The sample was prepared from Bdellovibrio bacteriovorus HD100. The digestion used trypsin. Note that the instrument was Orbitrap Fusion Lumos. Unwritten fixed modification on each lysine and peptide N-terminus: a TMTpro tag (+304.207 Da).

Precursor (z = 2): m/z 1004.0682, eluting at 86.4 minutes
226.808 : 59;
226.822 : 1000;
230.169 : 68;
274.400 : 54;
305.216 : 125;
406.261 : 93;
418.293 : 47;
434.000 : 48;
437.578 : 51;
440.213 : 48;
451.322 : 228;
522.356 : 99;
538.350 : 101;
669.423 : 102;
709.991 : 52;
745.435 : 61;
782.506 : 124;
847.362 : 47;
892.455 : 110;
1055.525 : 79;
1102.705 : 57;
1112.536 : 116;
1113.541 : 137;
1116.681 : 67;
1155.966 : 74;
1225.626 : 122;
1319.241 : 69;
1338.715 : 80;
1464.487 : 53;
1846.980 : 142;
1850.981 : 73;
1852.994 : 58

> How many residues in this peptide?
The peptide has 12 residues.

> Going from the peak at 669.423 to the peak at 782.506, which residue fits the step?
The two peaks differ by 113.083; this matches leucine or isoleucine (L/I), residue mass 113.084.

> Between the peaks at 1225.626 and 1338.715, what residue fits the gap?
Delta = 113.089; match: leucine or isoleucine (L/I) (residue mass 113.084).

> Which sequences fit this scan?
TLEEDYGILFAK
Certainty: 99%

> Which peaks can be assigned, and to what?
| m/z | ion |
|---|---|
| 305.22 | intact tag |
| 406.26 | b1 |
| 451.32 | y1 |
| 522.36 | y2 |
| 669.42 | y3 |
| 782.51 | y4 |
| 892.46 | b5 |
| 1055.53 | b6 |
| 1112.54 | b7 |
| 1113.54 | b7+i |
| 1225.63 | b8 |
| 1338.72 | b9 |

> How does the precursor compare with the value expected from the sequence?
Calculated m/z: 1004.0683; error: -0.1 ppm.

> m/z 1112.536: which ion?
That peak, m/z 1112.536, is b7: the first 7 residues (TLEEDYG), charge 1+.